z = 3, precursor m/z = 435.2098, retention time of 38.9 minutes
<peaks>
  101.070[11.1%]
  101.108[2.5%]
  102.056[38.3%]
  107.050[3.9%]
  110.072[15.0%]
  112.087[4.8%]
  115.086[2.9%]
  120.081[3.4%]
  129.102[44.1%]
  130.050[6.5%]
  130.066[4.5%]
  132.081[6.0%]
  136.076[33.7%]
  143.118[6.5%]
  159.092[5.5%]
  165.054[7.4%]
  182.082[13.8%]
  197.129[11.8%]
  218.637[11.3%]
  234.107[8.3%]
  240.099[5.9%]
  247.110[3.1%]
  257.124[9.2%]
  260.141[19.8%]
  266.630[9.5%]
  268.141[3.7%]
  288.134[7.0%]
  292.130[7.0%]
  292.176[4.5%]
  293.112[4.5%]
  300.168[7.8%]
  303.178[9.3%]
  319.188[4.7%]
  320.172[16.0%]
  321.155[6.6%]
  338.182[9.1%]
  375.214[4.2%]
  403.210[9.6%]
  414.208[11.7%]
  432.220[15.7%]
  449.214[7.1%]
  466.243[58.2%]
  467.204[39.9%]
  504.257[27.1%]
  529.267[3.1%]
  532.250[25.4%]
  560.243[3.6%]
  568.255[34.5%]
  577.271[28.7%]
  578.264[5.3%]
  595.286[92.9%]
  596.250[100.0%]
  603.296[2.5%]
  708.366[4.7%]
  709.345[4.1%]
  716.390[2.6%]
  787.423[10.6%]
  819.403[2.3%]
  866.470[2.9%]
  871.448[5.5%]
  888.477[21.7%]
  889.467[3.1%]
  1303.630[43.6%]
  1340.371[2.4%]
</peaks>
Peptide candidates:
* RYM(ox)ELEQRY | 99%
Modifications: oxidation on M3
Calculated monoisotopic mass: 1302.6027 Da
Bond coverage: 7 of 8
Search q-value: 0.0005
Source protein: Cytospin-A (SPECC1L, Q69YQ0)
Residues whose order the peaks leave open: R1-Y2
Peak assignments: [(101.070, "immonium Q"), (102.056, "immonium E"), (112.087, "immonium R-NH3"), (136.076, "immonium Y"), (182.082, "y1"), (234.107, "b3(2+)"), (292.176, "a2"), (320.172, "b2"), (321.155, "y2-NH3"), (338.182, "y2"), (403.210, "b3-CH4SO"), (414.208, "internal-EQR"), (449.214, "y3-NH3"), (466.243, "y3"), (467.204, "b3"), (532.250, "b4-CH4SO"), (568.255, "a4"), (577.271, "y4-H2O"), (578.264, "y4-NH3"), (595.286, "y4"), (596.250, "b4"), (708.366, "y5"), (709.345, "b5"), (819.403, "y6-H2O")]

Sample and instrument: The material is from Homo sapiens. The peptides went into the measurement without being digested by a protease. For these measurements the instrument was orbitrap.